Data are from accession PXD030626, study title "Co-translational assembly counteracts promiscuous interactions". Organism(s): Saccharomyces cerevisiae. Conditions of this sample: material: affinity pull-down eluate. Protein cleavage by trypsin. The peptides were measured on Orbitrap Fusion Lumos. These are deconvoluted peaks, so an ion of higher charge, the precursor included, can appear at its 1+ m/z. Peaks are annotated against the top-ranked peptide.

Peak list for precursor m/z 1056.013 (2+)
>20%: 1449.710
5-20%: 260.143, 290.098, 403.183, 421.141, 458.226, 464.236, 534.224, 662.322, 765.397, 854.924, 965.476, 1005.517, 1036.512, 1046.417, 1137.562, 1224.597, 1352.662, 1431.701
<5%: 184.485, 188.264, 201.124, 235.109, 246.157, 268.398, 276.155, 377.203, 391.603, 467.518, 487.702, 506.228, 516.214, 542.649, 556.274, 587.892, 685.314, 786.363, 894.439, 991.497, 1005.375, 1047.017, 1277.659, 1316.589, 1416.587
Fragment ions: 276.16: y2 | 377.20: y3 | 464.24: y4 | 765.40: y7 | 894.44: y8 | 965.48: y9 | 1036.51: y10 | 1137.56: y11 | 1224.60: y12 | 1352.66: y13 | 1449.71: y14 | 854.92: y16^2+ | 201.12: b2 | 403.18: b4 | 534.22: b5 | 662.32: b6 | 1431.70: y14-18 | 516.21: b5-18 | 506.23: a5 | 1047.02: p-18^2+ | 260.14: internal MK | 290.10: internal SSD | 421.14: internal SSDM | 556.27: internal PQSTAA
Best candidate: ISSDMKPQSTAAETSISTEK
Confidence: 0.99
PTMs: none
Molecular formula: C86H147N23O36S
Theoretical neutral mass: 2110.0100 Da
Intensity explained: 73%
Bond coverage: 14 of 19
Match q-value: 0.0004
Source protein: Nucleoporin NUP82 (NUP82, P40368)
Position in protein: 450-469
Protein's organism: Saccharomyces cerevisiae
Precursor neutral mass: 2110.011 Da
Residues the ladder does not order: I1-S2, S3-D4, T14-I16, E19-K20